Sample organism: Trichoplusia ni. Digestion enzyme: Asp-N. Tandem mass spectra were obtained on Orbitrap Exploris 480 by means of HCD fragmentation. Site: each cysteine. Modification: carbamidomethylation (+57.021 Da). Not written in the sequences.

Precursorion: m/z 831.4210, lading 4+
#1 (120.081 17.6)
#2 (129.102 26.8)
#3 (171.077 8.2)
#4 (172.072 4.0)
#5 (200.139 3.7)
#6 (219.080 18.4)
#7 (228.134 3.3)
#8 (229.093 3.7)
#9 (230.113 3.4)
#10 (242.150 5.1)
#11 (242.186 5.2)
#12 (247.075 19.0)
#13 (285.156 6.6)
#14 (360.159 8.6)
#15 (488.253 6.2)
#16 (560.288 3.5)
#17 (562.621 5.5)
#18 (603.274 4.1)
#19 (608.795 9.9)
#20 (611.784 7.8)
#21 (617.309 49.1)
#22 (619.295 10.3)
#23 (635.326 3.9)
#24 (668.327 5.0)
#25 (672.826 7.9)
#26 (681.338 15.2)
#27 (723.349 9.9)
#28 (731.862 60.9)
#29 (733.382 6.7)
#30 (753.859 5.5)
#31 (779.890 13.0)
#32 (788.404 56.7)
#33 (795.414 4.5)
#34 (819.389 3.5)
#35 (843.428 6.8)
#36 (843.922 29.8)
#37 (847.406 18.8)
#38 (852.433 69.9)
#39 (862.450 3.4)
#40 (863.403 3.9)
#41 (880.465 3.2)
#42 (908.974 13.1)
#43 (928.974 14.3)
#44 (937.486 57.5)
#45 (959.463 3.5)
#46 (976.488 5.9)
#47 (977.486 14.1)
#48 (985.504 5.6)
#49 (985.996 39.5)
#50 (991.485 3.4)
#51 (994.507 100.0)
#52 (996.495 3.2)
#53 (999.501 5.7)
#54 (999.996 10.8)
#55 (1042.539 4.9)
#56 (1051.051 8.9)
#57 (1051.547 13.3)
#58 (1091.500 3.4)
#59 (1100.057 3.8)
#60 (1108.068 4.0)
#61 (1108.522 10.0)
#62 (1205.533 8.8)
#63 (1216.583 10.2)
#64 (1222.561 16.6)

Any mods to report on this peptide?
Negative.

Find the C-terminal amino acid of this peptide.
Asparagine [N].

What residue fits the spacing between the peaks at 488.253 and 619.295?
The spacing comes out at 131.042. That corresponds to methionine (M), residue mass 131.040.

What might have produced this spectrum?
DMLKMLDFNNINGLQLTQPATQGGYGGRRN
How sure: 90%

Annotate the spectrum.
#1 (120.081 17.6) imm. F
#2 (129.102 26.8) none
#3 (171.077 8.2) none
#4 (172.072 4.0) internal NG
#5 (200.139 3.7) internal NI-CO
#6 (219.080 18.4) a2
#7 (228.134 3.3) internal NI
#8 (229.093 3.7) internal NN
#9 (230.113 3.4) internal TQ
#10 (242.150 5.1) internal LQ
#11 (242.186 5.2) internal LK
#12 (247.075 19.0) b2
#13 (285.156 6.6) internal ING
#14 (360.159 8.6) b3
#15 (488.253 6.2) b4
#16 (560.288 3.5) none
#17 (562.621 5.5) none
#18 (603.274 4.1) b10-NH3++
#19 (608.795 9.9) y12-NH3++
#20 (611.784 7.8) b10++
#21 (617.309 49.1) y12++
#22 (619.295 10.3) b5
#23 (635.326 3.9) none
#24 (668.327 5.0) b11++
#25 (672.826 7.9) y13-NH3++
#26 (681.338 15.2) y13++
#27 (723.349 9.9) y14-NH3++
#28 (731.862 60.9) y14++
#29 (733.382 6.7) none
#30 (753.859 5.5) b13++
#31 (779.890 13.0) y15-NH3++
#32 (788.404 56.7) y15++
#33 (795.414 4.5) none
#34 (819.389 3.5) y8-NH3
#35 (843.428 6.8) y16-H2O++
#36 (843.922 29.8) y16-NH3++
#37 (847.406 18.8) b7
#38 (852.433 69.9) y16++
#39 (862.450 3.4) none
#40 (863.403 3.9) none
#41 (880.465 3.2) none
#42 (908.974 13.1) y17++
#43 (928.974 14.3) y18-NH3++
#44 (937.486 57.5) y18++
#45 (959.463 3.5) none
#46 (976.488 5.9) none
#47 (977.486 14.1) none
#48 (985.504 5.6) y19-H2O++
#49 (985.996 39.5) y19-NH3++
#50 (991.485 3.4) none
#51 (994.507 100.0) y19++
#52 (996.495 3.2) none
#53 (999.501 5.7) none
#54 (999.996 10.8) none
#55 (1042.539 4.9) y20-NH3++
#56 (1051.051 8.9) y20++
#57 (1051.547 13.3) y20++ iso1
#58 (1091.500 3.4) b9-NH3
#59 (1100.057 3.8) none
#60 (1108.068 4.0) y21++
#61 (1108.522 10.0) b9
#62 (1205.533 8.8) b10-NH3
#63 (1216.583 10.2) y12-NH3
#64 (1222.561 16.6) b10

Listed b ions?
b2, b3, b4, b5, b7, b9, b10, b11 and b13.